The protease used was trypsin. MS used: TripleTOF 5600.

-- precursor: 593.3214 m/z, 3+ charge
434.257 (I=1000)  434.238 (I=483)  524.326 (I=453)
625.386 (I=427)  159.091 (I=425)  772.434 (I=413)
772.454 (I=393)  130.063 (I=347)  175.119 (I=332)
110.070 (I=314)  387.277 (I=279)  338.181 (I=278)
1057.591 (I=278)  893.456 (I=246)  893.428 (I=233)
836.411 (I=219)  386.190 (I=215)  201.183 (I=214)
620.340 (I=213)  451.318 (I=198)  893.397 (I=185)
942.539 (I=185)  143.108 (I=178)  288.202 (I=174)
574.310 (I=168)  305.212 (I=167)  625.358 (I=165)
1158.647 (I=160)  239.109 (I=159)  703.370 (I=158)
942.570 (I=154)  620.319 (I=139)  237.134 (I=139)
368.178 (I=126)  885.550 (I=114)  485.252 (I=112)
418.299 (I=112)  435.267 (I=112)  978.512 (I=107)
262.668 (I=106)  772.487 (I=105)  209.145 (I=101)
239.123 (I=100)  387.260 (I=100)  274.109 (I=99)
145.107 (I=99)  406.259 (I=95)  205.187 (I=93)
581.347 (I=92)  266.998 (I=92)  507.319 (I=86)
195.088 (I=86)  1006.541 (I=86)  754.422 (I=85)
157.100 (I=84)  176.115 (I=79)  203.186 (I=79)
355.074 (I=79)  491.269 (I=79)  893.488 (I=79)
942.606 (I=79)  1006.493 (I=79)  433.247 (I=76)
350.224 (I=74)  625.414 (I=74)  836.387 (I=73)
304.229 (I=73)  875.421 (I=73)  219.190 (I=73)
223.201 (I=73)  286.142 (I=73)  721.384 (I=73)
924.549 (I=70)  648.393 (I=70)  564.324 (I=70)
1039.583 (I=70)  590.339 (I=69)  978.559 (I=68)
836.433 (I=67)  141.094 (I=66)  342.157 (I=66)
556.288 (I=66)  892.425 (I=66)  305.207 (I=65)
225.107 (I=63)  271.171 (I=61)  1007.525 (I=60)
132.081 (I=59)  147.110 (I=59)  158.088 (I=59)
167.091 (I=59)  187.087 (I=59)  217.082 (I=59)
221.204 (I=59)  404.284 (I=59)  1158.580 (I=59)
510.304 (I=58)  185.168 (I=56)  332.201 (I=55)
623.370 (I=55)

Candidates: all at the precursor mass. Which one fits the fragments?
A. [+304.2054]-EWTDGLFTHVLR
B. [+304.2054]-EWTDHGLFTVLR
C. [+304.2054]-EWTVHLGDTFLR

(A)
The b and y ion matches total 15 for A, 10 for B and 8 for C.

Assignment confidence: 99%
Assigned peaks:
110.070,imm. H
159.091,imm. W
175.119,y1
217.082,int(TD)
237.134,int(HV)
262.668,y4(2+)
271.171,y2-NH3
286.142,int(DGL)
288.202,y2
305.212,whole tag
338.181,int(THV)
387.277,y3
406.259,a1
434.257,b1
485.252,int(FTHV)
524.326,y4
620.340,b2
625.386,y5
703.370,b3-H2O
721.384,b3
754.422,y6-H2O
772.454,y6
836.411,b4
875.421,b5-H2O
893.428,b5
924.549,y8-H2O
942.539,y8
1039.583,y9-H2O
1057.591,y9
1158.647,y10